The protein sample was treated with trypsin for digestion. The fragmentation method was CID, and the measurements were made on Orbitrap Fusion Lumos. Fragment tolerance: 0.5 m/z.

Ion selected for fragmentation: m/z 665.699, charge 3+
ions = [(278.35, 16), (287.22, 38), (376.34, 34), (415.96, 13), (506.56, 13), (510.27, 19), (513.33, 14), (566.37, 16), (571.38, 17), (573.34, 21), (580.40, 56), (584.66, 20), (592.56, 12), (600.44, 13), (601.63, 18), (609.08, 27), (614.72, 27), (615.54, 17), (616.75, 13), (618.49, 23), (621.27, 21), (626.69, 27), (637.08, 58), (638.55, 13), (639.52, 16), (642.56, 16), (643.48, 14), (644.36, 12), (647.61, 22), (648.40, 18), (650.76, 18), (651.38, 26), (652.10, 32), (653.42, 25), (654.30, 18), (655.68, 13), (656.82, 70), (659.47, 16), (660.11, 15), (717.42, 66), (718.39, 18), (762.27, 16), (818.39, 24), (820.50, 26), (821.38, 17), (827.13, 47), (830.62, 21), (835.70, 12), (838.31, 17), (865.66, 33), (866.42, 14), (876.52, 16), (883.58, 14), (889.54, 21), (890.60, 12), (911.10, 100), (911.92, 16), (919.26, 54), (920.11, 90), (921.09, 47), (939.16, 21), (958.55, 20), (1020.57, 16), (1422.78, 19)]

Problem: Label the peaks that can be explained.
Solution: 573.34 -> y4 | 287.22 -> y4++ | 835.70 -> y6 +FD | 827.13 -> y14++ | 618.49 -> b4 | 717.42 -> b5 +V | 830.62 -> b6 +L | 958.55 -> b7 +Q | 1422.78 -> b11 | 911.10 -> b14++ +ELR | 513.33 -> b3-H2O | 600.44 -> b4-H2O | 660.11 -> precursor-H2O+++ | 718.39 -> b5 iso1

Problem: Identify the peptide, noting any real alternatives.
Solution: (tmt)-LTSSVLQMAFDELRR, 0.99

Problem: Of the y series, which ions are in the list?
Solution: y4, y6 and y14.

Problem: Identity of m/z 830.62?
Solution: At m/z 830.62: b6, corresponding to the first 6 residues (LTSSVL), charge 1+.

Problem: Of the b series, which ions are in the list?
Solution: b4, b5, b6, b7, b11 and b14.

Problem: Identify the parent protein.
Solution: A-kinase anchor protein 11 (AKAP11, Q9UKA4), residues 587 to 601.